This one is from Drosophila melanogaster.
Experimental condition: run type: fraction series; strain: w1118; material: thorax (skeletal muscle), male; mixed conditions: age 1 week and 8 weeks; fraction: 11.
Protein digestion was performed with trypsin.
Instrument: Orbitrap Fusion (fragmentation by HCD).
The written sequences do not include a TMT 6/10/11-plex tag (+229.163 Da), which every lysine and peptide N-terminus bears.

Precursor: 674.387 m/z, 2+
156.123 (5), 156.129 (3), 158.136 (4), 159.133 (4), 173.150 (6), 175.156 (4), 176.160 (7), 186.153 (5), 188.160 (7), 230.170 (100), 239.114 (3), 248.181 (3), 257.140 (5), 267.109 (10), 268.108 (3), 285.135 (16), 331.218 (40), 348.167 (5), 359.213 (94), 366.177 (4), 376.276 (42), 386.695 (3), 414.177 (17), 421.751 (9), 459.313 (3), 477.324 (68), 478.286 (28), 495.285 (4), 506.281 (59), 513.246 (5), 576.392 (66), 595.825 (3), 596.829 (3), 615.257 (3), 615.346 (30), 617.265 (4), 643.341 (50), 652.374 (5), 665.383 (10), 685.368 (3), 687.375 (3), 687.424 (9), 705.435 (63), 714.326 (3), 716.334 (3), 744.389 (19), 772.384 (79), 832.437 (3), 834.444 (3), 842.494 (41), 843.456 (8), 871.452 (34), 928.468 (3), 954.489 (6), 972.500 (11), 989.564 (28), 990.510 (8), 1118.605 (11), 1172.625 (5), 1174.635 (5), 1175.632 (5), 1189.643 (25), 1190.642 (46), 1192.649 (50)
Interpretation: EFHEVTK
Estimated confidence: 0.99
Formula: C56[13C]8H100N12[15N]2O17; Theoretical neutral mass: 1346.7600 Da; Bonds covered: 6 of 6; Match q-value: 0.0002; Residues whose order the peaks leave open: none
Peak assignments:
m/z 230.170: whole tag
m/z 239.114: internal-HE-CO
m/z 257.140: internal-FH-CO
m/z 267.109: internal-HE
m/z 285.135: internal-FH
m/z 331.218: a1
m/z 348.167: internal-HEV-H2O
m/z 359.213: b1
m/z 366.177: internal-HEV
m/z 376.276: y1
m/z 386.695: b4++
m/z 414.177: internal-FHE
m/z 421.751: y5++
m/z 459.313: y2-H2O
m/z 477.324: y2
m/z 478.286: a2
m/z 495.285: y6++
m/z 506.281: b2
m/z 513.246: internal-FHEV
m/z 576.392: y3
m/z 615.346: a3
m/z 643.341: b3
m/z 665.383: parent-H2O++
m/z 687.424: y4-H2O
m/z 705.435: y4
m/z 744.389: a4
m/z 772.384: b4
m/z 842.494: y5
m/z 843.456: a5
m/z 871.452: b5
m/z 954.489: b6-H2O
m/z 972.500: b6
m/z 989.564: y6